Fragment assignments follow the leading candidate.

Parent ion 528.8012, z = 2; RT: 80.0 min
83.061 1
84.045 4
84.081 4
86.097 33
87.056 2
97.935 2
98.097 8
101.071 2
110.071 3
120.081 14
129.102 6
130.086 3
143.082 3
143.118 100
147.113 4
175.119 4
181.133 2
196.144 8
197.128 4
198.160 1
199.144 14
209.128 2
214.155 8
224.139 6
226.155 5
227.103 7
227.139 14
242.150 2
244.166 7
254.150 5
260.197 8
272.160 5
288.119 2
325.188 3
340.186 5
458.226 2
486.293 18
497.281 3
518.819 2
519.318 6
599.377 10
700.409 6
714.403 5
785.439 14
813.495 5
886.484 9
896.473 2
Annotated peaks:
immonium E-H2O: 84.045
immonium K-NH3: 84.081
immonium L/I: 86.097
y1-H2O: 129.102
y1-NH3: 130.086
a1: 143.118
y1: 147.113
int(PE): 227.103
a2: 244.166
b2-H2O: 254.150
y2: 260.197
b2: 272.160
int(TAD): 288.119
b3-H2O: 325.188
int(LPE): 340.186
b4: 458.226
y4: 486.293
y5: 599.377
y6: 714.403
y7: 785.439
y8: 886.484
Best match: (cam)-LTADLPELK
Probability correct: 85%
Precursor error: +1.5 ppm | Share of listed intensity explained: 66% | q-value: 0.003 | Protein match: Vitellogenin (NEMVEDRAFT_v1g205229, A7S177) | Residues: 1184-1192 | Species: Nematostella vectensis | Neutral mass: 1055.588 Da | Residues whose order the peaks leave open: P6-E7

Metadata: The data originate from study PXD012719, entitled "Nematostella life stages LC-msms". Sample source (organism): Nematostella vectensis. Cleaved with trypsin. Acquired on Q Exactive with HCD.